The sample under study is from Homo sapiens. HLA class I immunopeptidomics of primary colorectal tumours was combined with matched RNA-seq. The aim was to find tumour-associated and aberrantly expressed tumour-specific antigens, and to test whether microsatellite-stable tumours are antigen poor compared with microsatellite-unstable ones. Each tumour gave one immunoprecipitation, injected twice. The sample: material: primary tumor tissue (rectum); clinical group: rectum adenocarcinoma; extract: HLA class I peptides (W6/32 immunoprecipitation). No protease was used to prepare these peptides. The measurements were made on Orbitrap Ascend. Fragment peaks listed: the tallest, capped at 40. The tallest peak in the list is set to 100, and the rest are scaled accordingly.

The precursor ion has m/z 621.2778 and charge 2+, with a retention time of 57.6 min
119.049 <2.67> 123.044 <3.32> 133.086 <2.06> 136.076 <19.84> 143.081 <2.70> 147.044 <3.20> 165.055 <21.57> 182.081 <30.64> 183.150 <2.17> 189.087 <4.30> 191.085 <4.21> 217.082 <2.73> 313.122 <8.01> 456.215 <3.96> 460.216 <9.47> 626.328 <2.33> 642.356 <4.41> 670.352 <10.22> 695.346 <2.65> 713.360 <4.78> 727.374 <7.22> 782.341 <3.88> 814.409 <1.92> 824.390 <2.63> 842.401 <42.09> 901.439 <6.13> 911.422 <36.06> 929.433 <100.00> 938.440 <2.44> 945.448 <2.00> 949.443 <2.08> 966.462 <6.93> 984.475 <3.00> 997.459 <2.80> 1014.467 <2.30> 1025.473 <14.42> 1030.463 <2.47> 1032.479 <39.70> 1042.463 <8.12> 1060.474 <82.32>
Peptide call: DTSRPLGDSMY
ID confidence: secure, 99%
Mods: none; Calculated mass: 1240.5394 Da; Matched intensity: 86%; Backbone bonds with an ion: 8 of 10; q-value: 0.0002
Peak labels:
y1	182.081
y2	313.122
y7	782.341
y8	938.440
y9	1025.473
b2	217.082
b4	460.216
b6	670.352
b7	727.374
b8	842.401
b9	929.433
b10	1060.474
b8-H2O	824.390
b9-H2O	911.422
b9-H2O++	456.215
b10-H2O	1042.463
a2	189.087
a6	642.356
a8	814.409
a9	901.439
a10	1032.479
Y immonium	136.076